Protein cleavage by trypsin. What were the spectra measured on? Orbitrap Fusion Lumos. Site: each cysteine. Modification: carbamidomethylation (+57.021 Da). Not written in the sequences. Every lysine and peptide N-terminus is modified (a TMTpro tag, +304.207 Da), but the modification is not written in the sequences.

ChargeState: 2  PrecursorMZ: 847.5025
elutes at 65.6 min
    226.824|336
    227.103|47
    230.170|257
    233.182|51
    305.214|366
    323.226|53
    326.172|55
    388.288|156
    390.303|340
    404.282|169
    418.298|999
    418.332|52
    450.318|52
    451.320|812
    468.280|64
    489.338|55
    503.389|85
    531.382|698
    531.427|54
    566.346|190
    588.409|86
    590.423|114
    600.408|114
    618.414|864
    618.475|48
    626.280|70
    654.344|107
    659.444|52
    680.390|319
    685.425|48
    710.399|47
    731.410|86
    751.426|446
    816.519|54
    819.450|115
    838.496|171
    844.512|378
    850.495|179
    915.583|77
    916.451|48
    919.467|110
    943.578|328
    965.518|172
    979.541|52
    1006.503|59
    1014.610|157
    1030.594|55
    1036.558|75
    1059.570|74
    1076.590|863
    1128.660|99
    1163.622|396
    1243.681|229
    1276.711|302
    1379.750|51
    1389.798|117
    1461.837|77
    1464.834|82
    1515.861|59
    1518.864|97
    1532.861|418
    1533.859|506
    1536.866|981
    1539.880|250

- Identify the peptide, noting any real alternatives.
  1. LLSPEVANDK | firm

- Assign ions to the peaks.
  451.32 y1 +K
566.35 y2 +D
680.39 y3 +N
751.43 y4 +A
850.50 y5 +V
979.54 y6 +E
1076.59 y7 +P
1163.62 y8 +S
1276.71 y9 +L
418.30 b1 +L
531.38 b2 +L
618.41 b3 +S
844.51 b5 +PE
943.58 b6 +V
1014.61 b7 +A
1128.66 b8 +N
1243.68 b9 +D
1059.57 y7-17
600.41 b3-18
390.30 a1
503.39 a2
590.42 a3
816.52 a5
915.58 a6
838.50 prec-18^2
227.10 internal PE
326.17 internal PEV
626.28 internal PEVAND
305.21 tag ion

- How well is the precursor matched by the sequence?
  A theoretical m/z of 847.5026 puts the error at -0.2 ppm.

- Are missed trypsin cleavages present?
  No, none.

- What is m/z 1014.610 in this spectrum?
  m/z 1014.610 represents b7, namely the first 7 residues (LLSPEVA), charge 1+.